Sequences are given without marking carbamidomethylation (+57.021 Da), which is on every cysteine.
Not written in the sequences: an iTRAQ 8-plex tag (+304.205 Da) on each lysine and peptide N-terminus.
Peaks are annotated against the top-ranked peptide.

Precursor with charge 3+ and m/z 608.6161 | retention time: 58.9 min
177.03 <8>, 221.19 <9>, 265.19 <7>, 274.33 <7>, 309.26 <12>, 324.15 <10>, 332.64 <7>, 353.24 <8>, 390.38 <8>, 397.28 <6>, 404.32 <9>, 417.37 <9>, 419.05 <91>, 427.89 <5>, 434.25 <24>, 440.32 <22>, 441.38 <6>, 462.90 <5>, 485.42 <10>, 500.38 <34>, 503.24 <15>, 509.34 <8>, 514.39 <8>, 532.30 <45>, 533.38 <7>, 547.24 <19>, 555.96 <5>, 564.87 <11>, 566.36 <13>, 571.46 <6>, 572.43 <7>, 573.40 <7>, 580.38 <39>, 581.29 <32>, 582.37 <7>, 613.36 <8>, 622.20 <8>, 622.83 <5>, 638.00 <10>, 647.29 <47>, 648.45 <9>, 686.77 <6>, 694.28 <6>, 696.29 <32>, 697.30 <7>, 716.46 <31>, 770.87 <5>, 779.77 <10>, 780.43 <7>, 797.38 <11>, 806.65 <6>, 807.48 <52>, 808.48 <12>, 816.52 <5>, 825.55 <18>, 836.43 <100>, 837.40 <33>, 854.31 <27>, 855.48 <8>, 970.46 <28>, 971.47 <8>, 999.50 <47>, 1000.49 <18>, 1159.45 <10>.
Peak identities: y3 +CVR at 434.25 | y4 +F at 581.29 | y5 +D at 696.29 | y6 +T at 797.38 | y7 +G at 854.31 | y7 2+ at 427.89 | y8 2+ +Y at 509.34 | b2 +NI at 532.30 | b3 2+ +D at 324.15 | b4 +C at 807.48 | b4 2+ at 404.32 | b5 +Y at 970.46 | b7 2+ +GT at 564.87 | b8 2+ +D at 622.20 | b11 2+ +FCV at 825.55 | y8-H2O 2+ at 500.38 | y9-H2O at 1159.45 | y9-H2O 2+ at 580.38 | y11-H2O 2+ at 694.28 | b7-H2O 2+ at 555.96 | b8-H2O 2+ at 613.36 | b9-H2O 2+ at 686.77 | b11-H2O 2+ at 816.52 | b6 2+ or b2-H2O at 514.39 | b2 isotope at 533.38 | y4 isotope at 582.37 | y5 isotope at 697.30 | b4 isotope at 808.48 | y7 isotope at 855.48 | b5 isotope at 971.47
Potential peptides: {"NIDCYGTDFCVR": "99%"}
Modifications: only the fixed ones; Theoretical neutral mass: 1822.8285 Da; Explained intensity: 45%; Bond coverage: 9 of 11; Precursor neutral mass: 1822.826 Da

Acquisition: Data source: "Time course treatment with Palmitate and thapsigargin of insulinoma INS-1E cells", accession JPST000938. The biological source of the sample is Rattus rattus. Recorded for this sample: material: INS-1E insulinoma cells; strain: INS-1E. The proteins underwent trypsin digestion. Acquisition details: instrument LTQ Orbitrap Velos, fragmentation CID. Fragments were measured at unit resolution, so match them within 0.5 m/z.